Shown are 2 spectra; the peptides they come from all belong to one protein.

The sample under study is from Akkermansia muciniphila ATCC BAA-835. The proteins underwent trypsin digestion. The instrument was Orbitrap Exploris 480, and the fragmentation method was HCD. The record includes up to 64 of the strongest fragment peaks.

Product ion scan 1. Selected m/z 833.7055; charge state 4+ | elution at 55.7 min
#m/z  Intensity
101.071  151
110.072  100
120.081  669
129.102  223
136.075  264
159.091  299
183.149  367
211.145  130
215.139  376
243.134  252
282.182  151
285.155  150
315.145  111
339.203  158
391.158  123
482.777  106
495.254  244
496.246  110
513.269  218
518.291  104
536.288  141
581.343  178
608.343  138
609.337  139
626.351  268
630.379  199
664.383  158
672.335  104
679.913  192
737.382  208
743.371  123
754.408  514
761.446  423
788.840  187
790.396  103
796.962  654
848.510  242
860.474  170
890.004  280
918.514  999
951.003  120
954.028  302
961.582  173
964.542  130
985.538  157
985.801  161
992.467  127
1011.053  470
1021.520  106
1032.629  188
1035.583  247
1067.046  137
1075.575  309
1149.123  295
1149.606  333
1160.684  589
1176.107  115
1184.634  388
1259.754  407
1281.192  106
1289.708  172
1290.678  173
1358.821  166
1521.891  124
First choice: EIVNGIQPIAFENAGWAYVVGAAIAIKKGCTK (firm)
Peaks accounted for: Q immonium (101.071); F immonium (120.081); y1-H2O (129.102); Y immonium (136.075); W immonium (159.091); internal PI-CO (183.149); internal PI (211.145); a2 (215.139); b2 (243.134); internal PIA (282.182); internal NGI (285.155); internal AGW (315.145); internal IQP (339.203); b5-H2O (495.254); b5-NH3 (496.246); b5 (513.269); y5 (536.288); b6-H2O (608.343); b6 (626.351); y13^2 (630.379); y6 (664.383); internal PIAFEN (672.335); y14^2 (679.913); b7-NH3 (737.382); b7 (754.408); y15^2 (761.446); y16^2 (796.962); y8 (848.510); y17^2 (890.004); y18^2 (918.514); y19^2 (954.028); y9 (961.582); b9 (964.542); y20^2 (1011.053); y10 (1032.629); b10 (1035.583); y21^2 (1075.575); y22^2 (1149.123); y12 (1160.684); y23-NH3^2 (1176.107); y23^2 (1184.634); y13 (1259.754); y25-NH3^2 (1281.192); y25^2 (1289.708); y14 (1358.821); y15 (1521.891)

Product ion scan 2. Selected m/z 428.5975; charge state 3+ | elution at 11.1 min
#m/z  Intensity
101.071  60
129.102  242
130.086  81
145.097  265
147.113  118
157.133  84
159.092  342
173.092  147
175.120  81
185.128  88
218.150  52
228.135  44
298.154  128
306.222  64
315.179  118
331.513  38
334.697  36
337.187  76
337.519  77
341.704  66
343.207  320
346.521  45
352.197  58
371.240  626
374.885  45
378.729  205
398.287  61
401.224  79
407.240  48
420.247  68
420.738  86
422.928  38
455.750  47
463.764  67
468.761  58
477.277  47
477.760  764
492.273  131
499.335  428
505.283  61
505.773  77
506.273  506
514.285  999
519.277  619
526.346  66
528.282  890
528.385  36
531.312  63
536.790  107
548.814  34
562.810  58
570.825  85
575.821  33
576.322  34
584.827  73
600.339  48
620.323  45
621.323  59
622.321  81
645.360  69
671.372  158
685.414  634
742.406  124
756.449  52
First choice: RIKQINEALAK (firm)
Peaks accounted for: Q immonium (101.071); y1-H2O (129.102); y1-NH3 (130.086); y1 (147.113); y2 (218.150); b3 (398.287); b8-NH3^2 (468.761); b8^2 (477.277); y5-NH3 (514.285); b4 (526.346); y5 (531.312); y6 (645.360)
Probable second peptide in the scan: TAWKPVR/2 at m/z 429.25, with b2 (173.092); y1 (175.120); y3 (371.240); y4 (499.335); y5 (685.414); y6 (756.449)

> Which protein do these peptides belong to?
GGGtGRT protein (Amuc_1903, B2UNK1).

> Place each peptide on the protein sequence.
RIKQINEALAK (10-20), EIVNGIQPIAFENAGWAYVVGAAIAIKKGCTK (42-73).

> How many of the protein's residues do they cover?
Residues covered: 43; residues in the protein: 335; coverage: 13%.